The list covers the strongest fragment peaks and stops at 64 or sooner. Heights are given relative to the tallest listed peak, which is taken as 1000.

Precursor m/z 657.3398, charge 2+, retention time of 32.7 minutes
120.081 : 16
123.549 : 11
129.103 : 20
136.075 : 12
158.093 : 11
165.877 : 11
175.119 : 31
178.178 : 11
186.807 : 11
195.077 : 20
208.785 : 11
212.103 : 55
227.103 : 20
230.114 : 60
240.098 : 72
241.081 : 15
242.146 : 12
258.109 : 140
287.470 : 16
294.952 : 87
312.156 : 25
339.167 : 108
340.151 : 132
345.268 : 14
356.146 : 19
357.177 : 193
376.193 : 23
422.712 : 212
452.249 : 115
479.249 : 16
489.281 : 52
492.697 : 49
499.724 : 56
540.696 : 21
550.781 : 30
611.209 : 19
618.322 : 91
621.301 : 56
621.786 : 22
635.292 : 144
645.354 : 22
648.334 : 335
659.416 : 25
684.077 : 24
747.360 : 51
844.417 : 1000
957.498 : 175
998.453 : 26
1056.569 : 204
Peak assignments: 175.119 y1+ +R, 376.193 y3+ +SN, 489.281 y4+ +L, 618.322 y5+ +E, 747.360 y6+ +E, 844.417 y7+ +P, 422.712 y7++, 957.498 y8+ +L, 479.249 y8++, 1056.569 y9+ +V, 258.109 b2+ +QE, 357.177 b3+ +V, 158.093 y1-NH3+, 240.098 b2-H2O+, 241.081 b2-NH3+, 339.167 b3-H2O+, 340.151 b3-NH3+, 452.249 b4-H2O+, 230.114 a2+, 648.334 parent-H2O++, 227.103 internal-PE, 356.146 internal-PEE
Suggested sequence: QEVLPEELSNR (confident, 99%)
Calculated mass: 1312.6623 Da
Error: +2.1 ppm
Explained intensity: 79%
Bonds covered: 8 of 10
Taxon: Homo sapiens
Precursor neutral mass: 1312.665 Da
Residues the ladder does not order: Q1-E2, S9-N10

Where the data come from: Species sampled: Homo sapiens. The peptide ions were fragmented by HCD.